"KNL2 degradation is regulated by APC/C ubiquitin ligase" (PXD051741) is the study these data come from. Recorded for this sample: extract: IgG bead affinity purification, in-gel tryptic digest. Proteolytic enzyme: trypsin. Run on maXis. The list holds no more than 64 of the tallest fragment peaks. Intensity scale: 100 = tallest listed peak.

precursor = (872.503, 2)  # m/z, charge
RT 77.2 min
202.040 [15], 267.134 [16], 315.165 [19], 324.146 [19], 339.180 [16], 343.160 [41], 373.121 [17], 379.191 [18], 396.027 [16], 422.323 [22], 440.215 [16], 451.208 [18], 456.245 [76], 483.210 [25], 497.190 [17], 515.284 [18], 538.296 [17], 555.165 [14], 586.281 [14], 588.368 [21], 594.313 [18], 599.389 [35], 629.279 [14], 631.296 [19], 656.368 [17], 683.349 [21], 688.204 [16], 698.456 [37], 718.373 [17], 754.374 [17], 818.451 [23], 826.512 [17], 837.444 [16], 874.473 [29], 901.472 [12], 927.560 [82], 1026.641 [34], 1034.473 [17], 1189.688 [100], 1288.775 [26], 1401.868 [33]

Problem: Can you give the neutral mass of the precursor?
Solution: 1742.991 Da, the result of (m/z minus 1.00728) times 2.

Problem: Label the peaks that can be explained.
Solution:
315.165 a3
343.160 b3
456.245 b4
538.296 b5-NH3
599.389 y5
698.456 y6
718.373 b6
826.512 y7
901.472 b8-NH3
927.560 y8
1026.641 y9
1189.688 y10
1288.775 y11
1401.868 y12

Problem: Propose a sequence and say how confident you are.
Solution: DNILVYVTQVPTLLR
Confidence in the match: confident, 99%
Alternatives: -

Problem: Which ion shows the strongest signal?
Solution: m/z 1189.688 corresponds to y10, i.e. the last 10 residues (YVTQVPTLLR), charge 1+.

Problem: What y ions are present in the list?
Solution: y5, y6, y7, y8, y9, y10, y11 and y12.

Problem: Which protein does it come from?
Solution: Importin beta-like SAD2 (SAD2, F4IRR2), residues 95 to 109 (not unique: other genes encoding it, 1).

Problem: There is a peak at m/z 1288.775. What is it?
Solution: m/z 1288.775 represents y11, namely the last 11 residues (VYVTQVPTLLR), charge 1+.